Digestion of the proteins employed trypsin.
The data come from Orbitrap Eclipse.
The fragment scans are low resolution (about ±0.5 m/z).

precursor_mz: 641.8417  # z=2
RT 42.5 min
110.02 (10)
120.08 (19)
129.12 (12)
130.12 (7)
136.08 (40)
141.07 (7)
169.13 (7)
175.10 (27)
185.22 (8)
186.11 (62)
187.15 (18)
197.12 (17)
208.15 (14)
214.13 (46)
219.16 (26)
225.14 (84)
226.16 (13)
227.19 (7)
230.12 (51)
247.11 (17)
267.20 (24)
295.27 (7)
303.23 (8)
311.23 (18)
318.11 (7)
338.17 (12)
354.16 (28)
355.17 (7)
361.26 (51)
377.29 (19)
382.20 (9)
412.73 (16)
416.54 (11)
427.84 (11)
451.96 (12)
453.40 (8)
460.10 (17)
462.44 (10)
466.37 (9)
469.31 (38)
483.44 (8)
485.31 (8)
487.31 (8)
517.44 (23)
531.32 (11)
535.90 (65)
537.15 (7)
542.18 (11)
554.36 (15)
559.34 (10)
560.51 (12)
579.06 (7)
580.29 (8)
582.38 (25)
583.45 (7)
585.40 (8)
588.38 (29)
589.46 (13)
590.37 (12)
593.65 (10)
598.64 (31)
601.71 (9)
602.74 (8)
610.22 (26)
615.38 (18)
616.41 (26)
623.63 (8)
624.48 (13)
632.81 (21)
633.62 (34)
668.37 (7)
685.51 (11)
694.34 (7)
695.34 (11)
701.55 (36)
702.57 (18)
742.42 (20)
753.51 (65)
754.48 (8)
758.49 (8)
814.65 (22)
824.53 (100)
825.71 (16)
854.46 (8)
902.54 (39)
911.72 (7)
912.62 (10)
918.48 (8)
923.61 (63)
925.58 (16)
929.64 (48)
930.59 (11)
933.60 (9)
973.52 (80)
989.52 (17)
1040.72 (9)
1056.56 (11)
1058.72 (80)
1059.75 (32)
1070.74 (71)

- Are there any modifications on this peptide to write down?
  No, nothing to report.

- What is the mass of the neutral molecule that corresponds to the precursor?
  The calculation (m/z − 1.00728) × 2 returns 1281.669 Da.

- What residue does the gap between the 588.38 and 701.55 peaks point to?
  The gap comes to 113.17. The residue that fits is leucine or isoleucine (L/I), residue mass 113.08.

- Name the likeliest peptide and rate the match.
  1. SHEDILTAIQR | 99%

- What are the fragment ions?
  {"imm. H": 110.02, "y1": 175.10, "a2": 197.12, "b2": 225.14, "y2": 303.23, "b3": 354.16, "b3 iso1": 355.17, "b4": 469.31, "y4": 487.31, "b5": 582.38, "b5 iso1": 583.45, "y5": 588.38, "y5 iso1": 589.46, "y10++": 598.64, "prec-H2O++": 632.81, "b6": 695.34, "y6": 701.55, "y6 iso1": 702.57, "y7": 814.65, "y8-H2O": 911.72, "y8-NH3": 912.62, "y8": 929.64, "y8 iso1": 930.59, "y9": 1058.72, "y9 iso1": 1059.75}

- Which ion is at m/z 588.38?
  The peak at m/z 588.38 is y5: the last 5 residues (TAIQR), charge 1+.

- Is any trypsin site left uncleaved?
  Zero.